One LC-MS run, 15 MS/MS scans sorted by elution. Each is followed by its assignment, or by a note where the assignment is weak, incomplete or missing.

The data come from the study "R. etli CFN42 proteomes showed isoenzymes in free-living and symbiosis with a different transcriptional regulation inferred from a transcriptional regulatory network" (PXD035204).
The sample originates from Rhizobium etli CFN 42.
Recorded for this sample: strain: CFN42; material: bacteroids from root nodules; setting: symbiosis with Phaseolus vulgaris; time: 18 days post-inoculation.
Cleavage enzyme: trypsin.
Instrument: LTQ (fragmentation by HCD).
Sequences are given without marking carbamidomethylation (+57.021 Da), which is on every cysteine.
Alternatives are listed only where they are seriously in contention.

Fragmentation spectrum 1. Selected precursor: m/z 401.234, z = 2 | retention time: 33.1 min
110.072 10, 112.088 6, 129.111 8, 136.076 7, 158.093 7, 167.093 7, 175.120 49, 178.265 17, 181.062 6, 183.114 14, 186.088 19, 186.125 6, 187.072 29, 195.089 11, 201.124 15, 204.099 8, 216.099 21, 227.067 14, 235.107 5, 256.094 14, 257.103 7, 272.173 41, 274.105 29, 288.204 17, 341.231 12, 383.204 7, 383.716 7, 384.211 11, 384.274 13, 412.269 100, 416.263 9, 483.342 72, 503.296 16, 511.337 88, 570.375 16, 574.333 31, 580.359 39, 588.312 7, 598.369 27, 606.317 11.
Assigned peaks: 204.10 -> y2 +QG, 341.23 -> b3 +RAI, 412.27 -> b4 +A, 511.34 -> b5 +V, 598.37 -> b6 +S, 186.09 -> y2-H2O, 187.07 -> y2-NH3, 274.11 -> y3-NH3, 580.36 -> b6-H2O, 384.27 -> a4, 483.34 -> a5, 570.38 -> a6, 112.09 -> R-NH3 immonium
Likeliest peptide: RAIAVSQG
Match confidence: medium, 70%
Next best: none
Measured neutral mass: 800.453 Da

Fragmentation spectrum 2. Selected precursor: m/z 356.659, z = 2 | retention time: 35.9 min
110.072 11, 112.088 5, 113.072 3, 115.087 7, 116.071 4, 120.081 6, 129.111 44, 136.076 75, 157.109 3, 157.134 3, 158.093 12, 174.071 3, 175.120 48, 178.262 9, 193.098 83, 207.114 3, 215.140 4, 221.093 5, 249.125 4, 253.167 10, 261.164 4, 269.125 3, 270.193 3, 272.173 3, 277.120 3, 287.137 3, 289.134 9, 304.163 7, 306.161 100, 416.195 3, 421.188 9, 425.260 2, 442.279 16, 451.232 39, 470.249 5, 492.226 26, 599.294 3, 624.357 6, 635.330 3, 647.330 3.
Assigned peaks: no assignments
Likeliest peptide: none found
Measured neutral mass: 711.303 Da

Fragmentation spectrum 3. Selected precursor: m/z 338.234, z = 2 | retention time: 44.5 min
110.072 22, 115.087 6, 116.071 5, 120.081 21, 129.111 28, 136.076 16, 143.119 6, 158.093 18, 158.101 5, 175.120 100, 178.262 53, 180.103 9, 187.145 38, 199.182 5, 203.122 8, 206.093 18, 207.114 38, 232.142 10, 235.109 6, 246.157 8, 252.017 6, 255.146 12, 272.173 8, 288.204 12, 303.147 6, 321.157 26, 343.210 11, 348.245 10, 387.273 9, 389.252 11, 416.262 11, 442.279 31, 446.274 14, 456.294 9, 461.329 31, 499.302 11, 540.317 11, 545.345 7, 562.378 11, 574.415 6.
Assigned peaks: no assignments
Likeliest peptide: none found
Measured neutral mass: 674.453 Da

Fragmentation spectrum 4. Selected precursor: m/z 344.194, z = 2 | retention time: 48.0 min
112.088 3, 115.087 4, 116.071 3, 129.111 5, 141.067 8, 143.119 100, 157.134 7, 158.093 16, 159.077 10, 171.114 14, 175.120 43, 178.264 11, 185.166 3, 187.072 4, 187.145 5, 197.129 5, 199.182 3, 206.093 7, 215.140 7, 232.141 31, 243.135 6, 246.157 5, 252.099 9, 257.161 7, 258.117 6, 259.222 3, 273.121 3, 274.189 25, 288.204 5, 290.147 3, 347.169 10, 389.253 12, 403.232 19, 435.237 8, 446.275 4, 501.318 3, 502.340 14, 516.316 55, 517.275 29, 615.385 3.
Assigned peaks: 175.12 -> y1 +R, 274.19 -> y2 +V, 403.23 -> y3 +E, 517.28 -> y5 +GG, 171.11 -> b2 +IG, 158.09 -> y1-NH3, 257.16 -> y2-NH3, 143.12 -> a2, 159.08 -> internal-GE-CO, 187.07 -> internal-GE, 112.09 -> R-NH3 immonium
Likeliest peptide: IGGGEVR
Match confidence: very low, 20%
Next best: GIGLDGR, very low, 10%
Measured neutral mass: 686.373 Da

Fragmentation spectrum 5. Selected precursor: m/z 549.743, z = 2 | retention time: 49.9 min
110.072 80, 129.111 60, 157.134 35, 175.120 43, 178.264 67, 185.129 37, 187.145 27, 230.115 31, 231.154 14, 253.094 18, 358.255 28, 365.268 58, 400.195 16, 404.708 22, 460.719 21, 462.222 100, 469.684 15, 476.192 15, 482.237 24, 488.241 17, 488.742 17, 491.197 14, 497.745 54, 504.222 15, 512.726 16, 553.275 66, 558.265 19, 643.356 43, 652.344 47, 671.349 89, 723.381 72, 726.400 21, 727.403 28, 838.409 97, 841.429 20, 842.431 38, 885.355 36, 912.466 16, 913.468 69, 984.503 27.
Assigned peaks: no assignments
Likeliest peptide: not identified
Measured neutral mass: 1097.471 Da

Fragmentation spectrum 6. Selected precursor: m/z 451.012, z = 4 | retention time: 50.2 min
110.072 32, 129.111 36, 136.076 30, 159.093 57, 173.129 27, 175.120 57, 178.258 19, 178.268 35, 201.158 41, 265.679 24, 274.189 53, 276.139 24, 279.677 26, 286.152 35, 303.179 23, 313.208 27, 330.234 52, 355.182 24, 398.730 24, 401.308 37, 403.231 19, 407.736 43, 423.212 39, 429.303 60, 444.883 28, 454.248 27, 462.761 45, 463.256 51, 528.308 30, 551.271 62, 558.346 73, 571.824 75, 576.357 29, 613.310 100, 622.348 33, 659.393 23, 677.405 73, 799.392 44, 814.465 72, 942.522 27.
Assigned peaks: no assignments
Likeliest peptide: no peptide assigned
Measured neutral mass: 1800.019 Da

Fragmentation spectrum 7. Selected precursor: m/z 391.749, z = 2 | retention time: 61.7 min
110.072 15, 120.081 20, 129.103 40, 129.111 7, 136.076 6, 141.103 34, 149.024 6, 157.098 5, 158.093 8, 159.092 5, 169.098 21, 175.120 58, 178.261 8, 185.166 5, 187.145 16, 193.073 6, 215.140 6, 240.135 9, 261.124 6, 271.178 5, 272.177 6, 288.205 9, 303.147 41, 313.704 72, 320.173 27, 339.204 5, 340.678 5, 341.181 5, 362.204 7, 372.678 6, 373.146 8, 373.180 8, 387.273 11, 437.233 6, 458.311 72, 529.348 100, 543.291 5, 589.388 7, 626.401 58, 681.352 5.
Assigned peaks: 175.12 -> y1 +R, 288.21 -> y2 +L, 387.27 -> y3 +V, 458.31 -> y4 +A, 529.35 -> y5 +A, 626.40 -> y6 +P, 313.70 -> y6 2+, 157.10 -> b2 +GV, 158.09 -> y1-NH3, 271.18 -> y2-NH3, 129.10 -> a2, 141.10 -> internal-PA-CO, 169.10 -> internal-PA, 240.14 -> internal-PAA, 339.20 -> internal-VPAA
Likeliest peptide: GVPAAVLR
Match confidence: fairly high, 95%
Next best: none
Elemental formula: C35H63N11O9
Matched intensity: 68%
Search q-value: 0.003
Measured neutral mass: 781.483 Da

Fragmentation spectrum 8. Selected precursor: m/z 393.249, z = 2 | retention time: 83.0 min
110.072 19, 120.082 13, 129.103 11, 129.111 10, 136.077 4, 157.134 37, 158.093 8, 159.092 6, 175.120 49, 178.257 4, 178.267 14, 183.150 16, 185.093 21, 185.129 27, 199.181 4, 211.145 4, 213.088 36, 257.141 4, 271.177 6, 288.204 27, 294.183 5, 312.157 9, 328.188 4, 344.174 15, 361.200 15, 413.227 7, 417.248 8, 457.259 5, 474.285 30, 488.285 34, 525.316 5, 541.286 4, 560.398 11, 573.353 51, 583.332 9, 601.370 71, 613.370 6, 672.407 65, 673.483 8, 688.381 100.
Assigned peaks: 175.12 -> y1 +R, 288.20 -> y2 +L, 417.25 -> y3 +E, 488.29 -> y4 +A, 601.37 -> y5 +L, 672.41 -> y6 +A, 185.13 -> b2 +IA, 158.09 -> y1-NH3, 271.18 -> y2-NH3, 157.13 -> a2
Likeliest peptide: IALAELR
Match confidence: fairly high, 90%
Next best: IAIAELR, very low, 5%
Elemental formula: C35H64N10O10
Matched intensity: 43%
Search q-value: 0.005
Measured neutral mass: 784.483 Da

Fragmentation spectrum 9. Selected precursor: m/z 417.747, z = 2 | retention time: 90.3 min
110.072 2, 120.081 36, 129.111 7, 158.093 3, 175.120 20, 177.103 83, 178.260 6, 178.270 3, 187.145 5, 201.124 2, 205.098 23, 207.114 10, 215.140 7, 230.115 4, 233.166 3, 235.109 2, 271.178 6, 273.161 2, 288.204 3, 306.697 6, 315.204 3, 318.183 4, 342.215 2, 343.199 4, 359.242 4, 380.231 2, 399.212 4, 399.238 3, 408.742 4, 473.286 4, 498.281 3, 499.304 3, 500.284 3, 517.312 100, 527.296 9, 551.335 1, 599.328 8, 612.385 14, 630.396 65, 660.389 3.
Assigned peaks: 175.12 -> y1 +R, 288.20 -> y2 +I, 359.24 -> y3 +A, 517.31 -> y5 +TG, 630.40 -> y6 +L, 205.10 -> b2 +GF, 318.18 -> b3 +L, 158.09 -> y1-NH3, 271.18 -> y2-NH3, 342.22 -> y3-NH3, 399.24 -> y4-NH3, 499.30 -> y5-H2O, 500.28 -> y5-NH3, 612.39 -> y6-H2O, 306.70 -> y6-H2O 2+, 380.23 -> y7-H2O 2+, 177.10 -> a2, 408.74 -> precursor-H2O 2+, 187.15 -> internal-LT-CO, 215.14 -> internal-LT, 230.12 -> internal-TGA, 343.20 -> internal-LTGA, 120.08 -> F immonium
Likeliest peptide: GFLTGAIR
Match confidence: medium, 80%
Next best: none
Measured neutral mass: 833.479 Da

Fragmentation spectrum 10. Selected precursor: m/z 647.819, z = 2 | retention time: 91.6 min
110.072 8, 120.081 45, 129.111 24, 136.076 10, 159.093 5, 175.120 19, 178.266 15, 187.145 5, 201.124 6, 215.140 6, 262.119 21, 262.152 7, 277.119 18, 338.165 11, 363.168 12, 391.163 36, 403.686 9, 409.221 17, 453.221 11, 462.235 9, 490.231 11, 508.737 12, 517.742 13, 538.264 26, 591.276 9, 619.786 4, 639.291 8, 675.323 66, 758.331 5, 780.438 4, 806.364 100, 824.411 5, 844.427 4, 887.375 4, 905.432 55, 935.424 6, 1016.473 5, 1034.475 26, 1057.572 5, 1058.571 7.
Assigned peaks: no assignments
Likeliest peptide: not identified
Measured neutral mass: 1293.623 Da
A peptide near this m/z would explain some peaks: GGFEVMHEFSR [z=2] - 175.12 -> y1, 262.12 -> b3, 262.15 -> y2, 391.16 -> b4, 409.22 -> y3, 490.23 -> b5, 538.26 -> y4, 675.32 -> y5, 758.33 -> b7, 806.36 -> y6, 887.38 -> b8, 905.43 -> y7, 1034.48 -> y8

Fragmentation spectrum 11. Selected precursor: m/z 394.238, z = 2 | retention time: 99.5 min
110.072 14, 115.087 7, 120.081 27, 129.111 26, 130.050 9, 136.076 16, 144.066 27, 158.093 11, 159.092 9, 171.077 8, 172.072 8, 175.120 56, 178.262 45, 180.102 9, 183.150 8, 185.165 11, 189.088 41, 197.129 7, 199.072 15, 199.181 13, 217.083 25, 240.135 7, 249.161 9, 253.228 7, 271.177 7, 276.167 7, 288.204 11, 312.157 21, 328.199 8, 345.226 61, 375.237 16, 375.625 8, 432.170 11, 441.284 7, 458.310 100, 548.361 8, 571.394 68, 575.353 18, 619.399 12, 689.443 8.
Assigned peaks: 175.12 -> y1 +R, 288.20 -> y2 +L, 345.23 -> y3 +G, 458.31 -> y4 +L, 571.39 -> y5 +L, 217.08 -> b2 +DT, 158.09 -> y1-NH3, 271.18 -> y2-NH3, 328.20 -> y3-NH3, 441.28 -> y4-NH3, 199.07 -> b2-H2O, 312.16 -> b3-H2O, 189.09 -> a2
Likeliest peptide: DTLLGLR
Match confidence: fairly high, 95%
Next best: none
Elemental formula: C34H62N10O11
Matched intensity: 55%
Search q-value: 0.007
Measured neutral mass: 786.461 Da

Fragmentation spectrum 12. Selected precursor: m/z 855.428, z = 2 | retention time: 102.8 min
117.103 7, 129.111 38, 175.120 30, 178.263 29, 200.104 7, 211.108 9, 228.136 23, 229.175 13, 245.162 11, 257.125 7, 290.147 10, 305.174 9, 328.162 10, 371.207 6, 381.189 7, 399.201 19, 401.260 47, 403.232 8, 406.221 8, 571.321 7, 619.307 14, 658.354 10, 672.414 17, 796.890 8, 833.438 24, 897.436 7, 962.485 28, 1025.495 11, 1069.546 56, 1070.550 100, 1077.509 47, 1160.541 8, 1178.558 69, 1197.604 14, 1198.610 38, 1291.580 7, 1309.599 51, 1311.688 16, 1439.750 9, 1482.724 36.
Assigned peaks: no assignments
Likeliest peptide: none found
Measured neutral mass: 1708.841 Da

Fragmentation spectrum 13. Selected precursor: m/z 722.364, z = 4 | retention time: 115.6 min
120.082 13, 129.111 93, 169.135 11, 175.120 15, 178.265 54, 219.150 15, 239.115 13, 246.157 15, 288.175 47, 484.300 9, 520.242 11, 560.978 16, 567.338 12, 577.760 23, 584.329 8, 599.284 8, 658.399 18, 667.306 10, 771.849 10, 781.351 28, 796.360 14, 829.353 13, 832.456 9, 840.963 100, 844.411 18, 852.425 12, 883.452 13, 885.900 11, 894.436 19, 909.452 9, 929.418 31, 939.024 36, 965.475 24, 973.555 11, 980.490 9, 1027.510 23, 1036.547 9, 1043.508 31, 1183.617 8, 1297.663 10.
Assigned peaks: 175.12 -> y1 +R, 246.16 -> y2 +A, 667.31 -> y12 2+, 844.41 -> y16 2+, 883.45 -> y24 3+, 239.12 -> b2 +TH, 120.08 -> F immonium
Likeliest peptide: THPQSLHVWLPLSGSHTEDGFVSQAR
Match confidence: low, 60%
Next best: none
Measured neutral mass: 2885.427 Da

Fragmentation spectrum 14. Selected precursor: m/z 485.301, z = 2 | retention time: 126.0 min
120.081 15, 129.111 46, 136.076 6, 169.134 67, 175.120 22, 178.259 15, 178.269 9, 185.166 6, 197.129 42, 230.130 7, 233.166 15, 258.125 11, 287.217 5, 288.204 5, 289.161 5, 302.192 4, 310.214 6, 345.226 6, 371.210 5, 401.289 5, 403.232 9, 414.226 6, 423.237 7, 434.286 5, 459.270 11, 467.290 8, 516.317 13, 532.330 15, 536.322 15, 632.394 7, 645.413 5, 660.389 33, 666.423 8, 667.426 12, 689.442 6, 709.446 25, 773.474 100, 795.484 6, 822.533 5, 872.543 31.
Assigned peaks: 175.12 -> y1 +R, 288.20 -> y2 +L, 401.29 -> y3 +I, 532.33 -> y4 +M, 660.39 -> y5 +Q, 773.47 -> y6 +L, 872.54 -> y7 +V, 197.13 -> b2 +PV, 310.21 -> b3 +L, 795.48 -> b7, 169.13 -> a2
Likeliest peptide: PVLQMILR
Match confidence: fairly high, 90%
Next best: none
Elemental formula: C44H80N12O10S
Matched intensity: 53%
Measured neutral mass: 968.587 Da

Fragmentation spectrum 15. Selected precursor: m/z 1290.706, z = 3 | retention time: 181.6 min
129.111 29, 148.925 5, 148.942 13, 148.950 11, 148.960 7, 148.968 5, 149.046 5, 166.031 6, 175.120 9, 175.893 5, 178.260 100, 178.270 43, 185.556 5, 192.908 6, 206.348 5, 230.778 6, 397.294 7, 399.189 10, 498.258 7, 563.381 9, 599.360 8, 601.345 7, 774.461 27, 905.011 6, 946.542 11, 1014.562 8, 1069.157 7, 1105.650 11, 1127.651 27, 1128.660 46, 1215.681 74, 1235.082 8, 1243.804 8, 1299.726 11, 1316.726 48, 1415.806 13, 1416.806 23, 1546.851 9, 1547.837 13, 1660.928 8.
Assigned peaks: no assignments
Likeliest peptide: not identified
Measured neutral mass: 3869.096 Da